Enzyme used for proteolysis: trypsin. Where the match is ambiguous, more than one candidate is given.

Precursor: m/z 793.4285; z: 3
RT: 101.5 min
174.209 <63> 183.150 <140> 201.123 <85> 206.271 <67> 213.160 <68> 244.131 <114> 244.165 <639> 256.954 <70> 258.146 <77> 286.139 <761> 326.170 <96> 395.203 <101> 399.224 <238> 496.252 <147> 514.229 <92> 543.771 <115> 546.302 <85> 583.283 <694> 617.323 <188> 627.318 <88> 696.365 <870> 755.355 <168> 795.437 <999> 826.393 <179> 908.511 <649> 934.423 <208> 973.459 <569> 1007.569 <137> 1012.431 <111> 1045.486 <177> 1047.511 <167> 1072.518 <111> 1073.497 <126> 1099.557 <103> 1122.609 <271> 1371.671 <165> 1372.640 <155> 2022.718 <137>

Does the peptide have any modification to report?
No reportable modification.

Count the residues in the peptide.
A total of 22 residues.

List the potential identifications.
DGLIFAGKEDPLDVLVLSTGYR
Assignment confidence: very high, 99%

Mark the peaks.
395.203 = y3; 496.252 = y4; 583.283 = y5; 696.365 = y6; 795.437 = y7; 908.511 = y8; 1007.569 = y9; 1122.609 = y10; 286.139 = b3; 399.224 = b4; 546.302 = b5; 617.323 = b6; 1371.671 = b13; 258.146 = a3; 201.123 = int. LS; 213.160 = int. VL; 326.170 = int. DPL

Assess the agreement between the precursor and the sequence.
Error in ppm: +4.5 (calculated m/z 793.4249).